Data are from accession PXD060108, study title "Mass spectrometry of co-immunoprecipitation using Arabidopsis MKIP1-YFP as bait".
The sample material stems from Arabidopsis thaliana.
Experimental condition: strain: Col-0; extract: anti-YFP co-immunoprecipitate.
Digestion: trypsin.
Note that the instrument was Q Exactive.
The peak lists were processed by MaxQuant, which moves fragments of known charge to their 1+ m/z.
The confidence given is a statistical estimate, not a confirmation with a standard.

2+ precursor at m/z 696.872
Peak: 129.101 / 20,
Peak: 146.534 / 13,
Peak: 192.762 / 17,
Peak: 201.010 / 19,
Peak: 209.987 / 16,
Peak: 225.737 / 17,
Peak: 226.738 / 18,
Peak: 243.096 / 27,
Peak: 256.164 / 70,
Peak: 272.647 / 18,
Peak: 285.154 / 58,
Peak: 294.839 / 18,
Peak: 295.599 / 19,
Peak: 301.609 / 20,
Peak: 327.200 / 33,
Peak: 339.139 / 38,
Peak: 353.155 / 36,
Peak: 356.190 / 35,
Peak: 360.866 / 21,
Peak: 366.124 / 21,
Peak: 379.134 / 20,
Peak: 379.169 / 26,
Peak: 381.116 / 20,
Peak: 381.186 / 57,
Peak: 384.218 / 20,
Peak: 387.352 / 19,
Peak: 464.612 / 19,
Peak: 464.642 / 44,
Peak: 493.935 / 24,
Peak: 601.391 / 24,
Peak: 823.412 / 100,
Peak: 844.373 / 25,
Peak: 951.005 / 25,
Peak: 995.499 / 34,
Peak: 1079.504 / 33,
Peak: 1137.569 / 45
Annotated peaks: 129.101 (y1-H2O), 256.164 (b3), 327.200 (b4), 366.124 (int YDS), 823.412 (y7), 995.499 (y9), 1137.569 (y11)
Peptide call: AAIAAATPITYDSK [highly likely]
Modified residues: none
Elemental formula: C62H101N15O21
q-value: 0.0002